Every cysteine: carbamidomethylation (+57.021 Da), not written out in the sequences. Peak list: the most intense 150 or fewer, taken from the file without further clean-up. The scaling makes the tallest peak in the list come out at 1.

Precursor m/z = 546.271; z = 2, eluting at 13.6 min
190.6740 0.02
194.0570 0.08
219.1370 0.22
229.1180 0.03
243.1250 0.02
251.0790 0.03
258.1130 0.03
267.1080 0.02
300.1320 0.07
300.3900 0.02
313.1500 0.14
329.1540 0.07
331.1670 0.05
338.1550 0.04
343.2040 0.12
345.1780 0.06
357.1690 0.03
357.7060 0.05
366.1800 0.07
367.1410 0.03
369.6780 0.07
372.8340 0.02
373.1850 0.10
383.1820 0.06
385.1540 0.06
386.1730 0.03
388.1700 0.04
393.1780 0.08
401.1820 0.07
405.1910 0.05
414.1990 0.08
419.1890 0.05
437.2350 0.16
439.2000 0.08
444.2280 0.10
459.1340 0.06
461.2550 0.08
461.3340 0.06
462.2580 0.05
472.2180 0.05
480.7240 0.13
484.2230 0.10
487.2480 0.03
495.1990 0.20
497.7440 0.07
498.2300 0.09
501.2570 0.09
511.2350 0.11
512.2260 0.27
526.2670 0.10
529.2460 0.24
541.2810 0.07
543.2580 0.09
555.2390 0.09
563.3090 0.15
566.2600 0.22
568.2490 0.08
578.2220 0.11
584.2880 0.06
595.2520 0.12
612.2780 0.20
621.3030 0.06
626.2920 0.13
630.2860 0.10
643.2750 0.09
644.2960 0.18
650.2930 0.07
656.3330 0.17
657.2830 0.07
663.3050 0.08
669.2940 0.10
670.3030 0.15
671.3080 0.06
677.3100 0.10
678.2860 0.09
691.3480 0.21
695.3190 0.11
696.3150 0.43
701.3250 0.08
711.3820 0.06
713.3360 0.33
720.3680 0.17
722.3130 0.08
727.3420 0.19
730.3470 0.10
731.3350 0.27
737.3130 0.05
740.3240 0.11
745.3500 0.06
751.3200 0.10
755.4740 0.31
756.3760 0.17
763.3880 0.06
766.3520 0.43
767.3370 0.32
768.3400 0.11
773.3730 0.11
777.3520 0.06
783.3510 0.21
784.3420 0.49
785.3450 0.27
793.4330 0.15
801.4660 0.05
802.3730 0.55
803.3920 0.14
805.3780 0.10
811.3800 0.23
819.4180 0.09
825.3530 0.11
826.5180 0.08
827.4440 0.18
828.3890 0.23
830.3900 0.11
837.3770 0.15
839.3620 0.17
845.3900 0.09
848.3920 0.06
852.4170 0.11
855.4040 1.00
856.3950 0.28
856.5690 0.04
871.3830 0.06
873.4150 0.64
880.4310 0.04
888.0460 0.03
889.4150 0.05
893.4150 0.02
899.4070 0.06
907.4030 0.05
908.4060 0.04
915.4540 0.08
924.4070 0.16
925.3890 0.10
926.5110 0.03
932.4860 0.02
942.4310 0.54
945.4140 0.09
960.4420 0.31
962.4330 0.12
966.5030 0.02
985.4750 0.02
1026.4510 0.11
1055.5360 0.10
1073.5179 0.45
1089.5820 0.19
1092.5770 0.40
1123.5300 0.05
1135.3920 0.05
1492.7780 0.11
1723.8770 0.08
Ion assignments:
219.1370  y2
563.3090  y6
300.1320  b4
401.1820  b5
529.2460  b6
630.2860  b7
731.3350  b8
802.3730  b9
873.4150  b10
960.4420  b11
343.2040  y4-H2O
511.2350  b6-H2O
612.2780  b7-H2O
713.3360  b8-H2O
855.4040  b10-H2O
856.3950  b10-NH3
942.4310  b11-H2O
373.1850  a5
345.1780  internal TTAA
Proposed peptide: AGGNTQTTAASL (0.99)
Modified residues: none
Calculated mass: 1090.5255 Da
Matched intensity: 28%
Bond coverage: 8 of 11
Measured neutral mass: 1090.527 Da

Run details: Sample from Phytophthora nicotianae. Conditions of this sample: material: zoospore flagella membrane fraction; time: zoospore stage; medium: V8 liquid medium, then 2% water agar for 7 days, zoospores released in water; extract: membrane-enriched (Mem-PER), SDS-PAGE gel band in-gel tryptic digest. Proteins were subjected to digestion with trypsin. Instrument: timsTOF Pro.